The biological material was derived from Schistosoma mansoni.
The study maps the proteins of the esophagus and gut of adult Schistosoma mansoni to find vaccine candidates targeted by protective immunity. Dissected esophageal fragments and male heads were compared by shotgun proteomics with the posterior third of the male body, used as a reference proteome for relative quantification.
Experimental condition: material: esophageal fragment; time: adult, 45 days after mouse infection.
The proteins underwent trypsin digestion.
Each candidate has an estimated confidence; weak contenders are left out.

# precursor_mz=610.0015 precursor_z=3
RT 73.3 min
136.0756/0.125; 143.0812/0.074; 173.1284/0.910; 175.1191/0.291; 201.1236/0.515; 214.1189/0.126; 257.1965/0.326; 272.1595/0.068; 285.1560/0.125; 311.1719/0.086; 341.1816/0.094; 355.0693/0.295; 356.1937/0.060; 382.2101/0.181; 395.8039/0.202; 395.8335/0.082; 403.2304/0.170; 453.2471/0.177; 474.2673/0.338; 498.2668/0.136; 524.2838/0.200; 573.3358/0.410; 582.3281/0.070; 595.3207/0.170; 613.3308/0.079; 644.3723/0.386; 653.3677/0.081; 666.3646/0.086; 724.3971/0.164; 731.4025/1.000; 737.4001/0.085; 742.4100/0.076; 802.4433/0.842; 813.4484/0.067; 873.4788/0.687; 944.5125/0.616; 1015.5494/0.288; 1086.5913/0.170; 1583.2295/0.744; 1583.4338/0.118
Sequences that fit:
1. TVASVAAAAAAAAASAVAVER - very high
Molecular formula: C77H134N24O27 | Calculated mass: 1826.9850 Da | Intensity explained: 71% | Observed mass: 1826.983 Da | Order not shown by the fragments: T1-V2, S4-A9, V19-E20
Peak assignments: 731.4025 (y7) | 173.1284 (a2) | 802.4433 (y8) | 873.4788 (y9) | 944.5125 (y10) | 201.1236 (b2) | 573.3358 (y5) | 644.3723 (y6) | 474.2673 (y4) | 175.1191 (y1) | 1015.5494 (y11) | 403.2304 (y3) | 1086.5913 (y12) | 724.3971 (b9-H2O) | 214.1189 (int(AAA)) | 285.1560 (int(AAAA)) | 341.1816 (b4-H2O) | 653.3677 (b8-H2O) | 742.4100 (b9) | 143.0812 (int(AA)) | 582.3281 (b7-H2O) | 272.1595 (b3) | 813.4484 (b10)